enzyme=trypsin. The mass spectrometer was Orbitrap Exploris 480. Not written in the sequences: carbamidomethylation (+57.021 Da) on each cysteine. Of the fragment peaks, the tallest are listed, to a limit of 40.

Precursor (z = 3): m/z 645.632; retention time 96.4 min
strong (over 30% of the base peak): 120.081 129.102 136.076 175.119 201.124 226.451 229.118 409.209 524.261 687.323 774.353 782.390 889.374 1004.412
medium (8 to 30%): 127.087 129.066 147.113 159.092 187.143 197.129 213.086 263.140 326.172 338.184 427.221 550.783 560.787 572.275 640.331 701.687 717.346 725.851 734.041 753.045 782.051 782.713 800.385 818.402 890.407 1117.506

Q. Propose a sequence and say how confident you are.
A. VEYPDLTIDDSYWYR
Estimated confidence: 0.99
Could also be: none

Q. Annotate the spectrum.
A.
y1+ +R 175.119
y2+ +Y 338.184
y3+ +W 524.261
y4+ +Y 687.323
y5+ +S 774.353
y6+ +D 889.374
y7+ +D 1004.412
y8+ +I 1117.506
b2+ +VE 229.118
b6+ 717.346
b7+ +T 818.402
b7-H2O+ 800.385
a2+ 201.124
int. PD 213.086
int. PDL 326.172
int. PDLT 427.221
imm. Y 136.076
imm. W 159.092

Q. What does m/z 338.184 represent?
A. m/z: 338.184 | Ion: y2+ | Description: the last 2 residues (YR), charge 1+

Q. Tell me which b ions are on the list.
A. b2, b6 and b7.